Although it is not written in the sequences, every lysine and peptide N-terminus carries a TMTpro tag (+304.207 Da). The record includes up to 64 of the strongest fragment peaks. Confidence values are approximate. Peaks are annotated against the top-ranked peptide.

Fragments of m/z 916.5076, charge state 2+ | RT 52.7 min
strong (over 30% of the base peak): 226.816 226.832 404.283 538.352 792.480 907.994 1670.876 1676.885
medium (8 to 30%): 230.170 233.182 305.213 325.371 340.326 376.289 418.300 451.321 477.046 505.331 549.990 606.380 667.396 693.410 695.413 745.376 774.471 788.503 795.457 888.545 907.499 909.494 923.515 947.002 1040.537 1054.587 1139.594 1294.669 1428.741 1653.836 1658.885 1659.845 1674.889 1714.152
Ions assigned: 305.213 -> whole tag, 376.289 -> a1, 404.283 -> b1, 451.321 -> y1, 505.331 -> b2, 538.352 -> y2, 606.380 -> b3, 667.396 -> y3, 693.410 -> b4, 774.471 -> b5-H2O, 792.480 -> b5, 795.457 -> y4, 907.499 -> precursor-H2O^2, 907.994 -> precursor-NH3^2, 909.494 -> y5, 923.515 -> b6, 1040.537 -> y6, 1139.594 -> y7, 1294.669 -> b9, 1428.741 -> y10
Best hit: VTTSVMNQESK - 0.99
PTMs: only the fixed ones
Molecular formula: C65[13C]14H136N16[15N]4O26S
Calculated mass: 1831.0006 Da
Precursor error: +0.0 ppm
From protein: Adenylate cyclase (cyaK, Q6MJX6)
Location: 432-442
Observed mass: 1831.001 Da
Order taken from the database: none

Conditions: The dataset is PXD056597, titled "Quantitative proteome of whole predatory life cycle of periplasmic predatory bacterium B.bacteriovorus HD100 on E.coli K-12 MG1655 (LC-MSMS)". Taxonomy: Bdellovibrio bacteriovorus HD100. Conditions of this sample: strain: HD100 and K-12 MG1655; material: cell pellet; genotype: wild type; medium: Ca/HEPES buffer. Peptides were produced with trypsin as the protease. Instrument for these spectra: Orbitrap Fusion Lumos.